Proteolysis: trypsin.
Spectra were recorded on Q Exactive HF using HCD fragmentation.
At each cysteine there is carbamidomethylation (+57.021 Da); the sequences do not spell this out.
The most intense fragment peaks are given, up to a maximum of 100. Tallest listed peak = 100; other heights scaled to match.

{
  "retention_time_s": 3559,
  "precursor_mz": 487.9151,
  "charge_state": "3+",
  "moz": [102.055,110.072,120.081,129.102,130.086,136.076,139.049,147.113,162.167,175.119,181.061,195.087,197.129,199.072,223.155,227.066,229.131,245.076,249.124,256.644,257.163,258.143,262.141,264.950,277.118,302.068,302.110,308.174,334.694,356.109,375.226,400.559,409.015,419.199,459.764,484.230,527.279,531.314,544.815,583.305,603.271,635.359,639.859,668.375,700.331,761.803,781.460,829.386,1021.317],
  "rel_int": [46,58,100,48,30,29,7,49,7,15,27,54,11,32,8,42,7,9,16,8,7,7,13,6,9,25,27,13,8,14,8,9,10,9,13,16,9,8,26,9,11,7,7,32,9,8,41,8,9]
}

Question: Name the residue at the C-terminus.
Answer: Lysine, K.

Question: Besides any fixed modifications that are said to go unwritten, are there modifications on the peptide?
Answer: No, nothing to report.

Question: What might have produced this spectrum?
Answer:
  EDELGHIGVHLDK, probability 99%

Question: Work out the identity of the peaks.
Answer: 102.055 (a1); 110.072 (imm(H)); 129.102 (y1-H2O); 130.086 (y1-NH3); 147.113 (y1); 195.087 (GH internal); 227.066 (b2-H2O); 245.076 (b2); 256.644 (y4^2); 262.141 (y2); 308.174 (LGH internal); 334.694 (y6^2); 356.109 (b3-H2O); 375.226 (y3); 459.764 (y8^2); 544.815 (y10^2); 668.375 (y6); 781.460 (y7)

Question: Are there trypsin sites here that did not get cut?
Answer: Missed sites: 0.